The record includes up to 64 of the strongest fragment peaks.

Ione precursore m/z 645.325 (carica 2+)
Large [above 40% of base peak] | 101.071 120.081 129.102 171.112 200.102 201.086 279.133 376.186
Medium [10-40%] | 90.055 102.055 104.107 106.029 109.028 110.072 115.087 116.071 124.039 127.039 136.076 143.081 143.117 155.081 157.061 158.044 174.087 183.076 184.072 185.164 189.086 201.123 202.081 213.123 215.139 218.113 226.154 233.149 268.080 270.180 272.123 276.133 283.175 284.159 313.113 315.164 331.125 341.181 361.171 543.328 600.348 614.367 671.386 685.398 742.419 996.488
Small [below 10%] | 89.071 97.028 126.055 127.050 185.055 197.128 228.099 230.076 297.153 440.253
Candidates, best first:
1. NSEGPKLGFAAQA (confidence 0.45)
Ions assigned: y1 = 90.055, immonium Q = 101.071, immonium E = 102.055, immonium F = 120.081, a2 = 174.087, b2-H2O = 184.072, b2-NH3 = 185.055, y2-H2O = 200.102, y2-NH3 = 201.086, b2 = 202.081, y2 = 218.113, y3-NH3 = 272.123, internal GFA = 276.133, internal GPK = 283.175, b3-H2O = 313.113, b3 = 331.125, internal PKLGF = 543.328, internal PKLGFA = 614.367

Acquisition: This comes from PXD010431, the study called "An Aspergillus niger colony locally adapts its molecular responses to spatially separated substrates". In terms of species, the sample is from Aspergillus niger. Sample conditions: extract: tryptic peptides. Peptides were produced with trypsin as the protease. The measurements were made on Q Exactive.